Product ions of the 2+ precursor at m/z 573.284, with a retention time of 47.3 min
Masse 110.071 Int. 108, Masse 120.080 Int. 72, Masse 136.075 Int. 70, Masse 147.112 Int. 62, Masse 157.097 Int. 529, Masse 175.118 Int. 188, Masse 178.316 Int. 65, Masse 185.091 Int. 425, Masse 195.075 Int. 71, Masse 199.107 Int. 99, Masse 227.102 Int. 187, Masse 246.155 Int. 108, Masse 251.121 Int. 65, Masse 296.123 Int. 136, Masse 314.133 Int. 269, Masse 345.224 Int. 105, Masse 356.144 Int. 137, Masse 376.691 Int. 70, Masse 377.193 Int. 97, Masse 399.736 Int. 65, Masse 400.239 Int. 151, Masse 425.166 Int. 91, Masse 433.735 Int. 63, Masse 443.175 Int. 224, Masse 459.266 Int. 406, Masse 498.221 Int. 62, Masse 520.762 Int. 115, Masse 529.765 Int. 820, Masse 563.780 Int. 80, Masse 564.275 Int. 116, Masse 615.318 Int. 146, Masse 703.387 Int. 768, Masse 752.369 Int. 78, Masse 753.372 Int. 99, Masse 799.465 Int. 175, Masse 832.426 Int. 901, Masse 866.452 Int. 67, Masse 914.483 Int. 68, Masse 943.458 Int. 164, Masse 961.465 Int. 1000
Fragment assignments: 175.12 = y1 +R, 246.16 = y2 +A, 345.22 = y3 +V, 459.27 = y4 +N, 703.39 = y6 +ML, 832.43 = y7 +E, 961.47 = y8 +E, 529.77 = y9²⁺ +P, 185.09 = b2 +SP, 314.13 = b3 +E, 443.18 = b4 +E, 943.46 = y8-H2O, 520.76 = y9-H2O²⁺, 296.12 = b3-H2O, 425.17 = b4-H2O, 157.10 = a2, 564.28 = p-H2O²⁺, 199.11 = internal-PE-CO, 227.10 = internal-PE, 356.14 = internal-PEE
Call: SPEEMLNVAR (prob. 99%)
PTMs: none; Calculated monoisotopic mass: 1144.5547 Da; Share of listed intensity explained: 80%; Bonds covered: 8 of 9; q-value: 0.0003; Measured neutral mass: 1144.553 Da; Residues the ladder does not order: M5-L6

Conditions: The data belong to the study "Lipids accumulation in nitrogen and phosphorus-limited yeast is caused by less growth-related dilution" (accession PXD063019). The study covers Yarrowia lipolytica and Rhodotorula toruloides. Conditions of this sample: strain: IFO0880; material: cells; method: label-free data-dependent acquisition, Orbitrap Fusion Lumos. The protease used was trypsin. The method of fragmentation was HCD.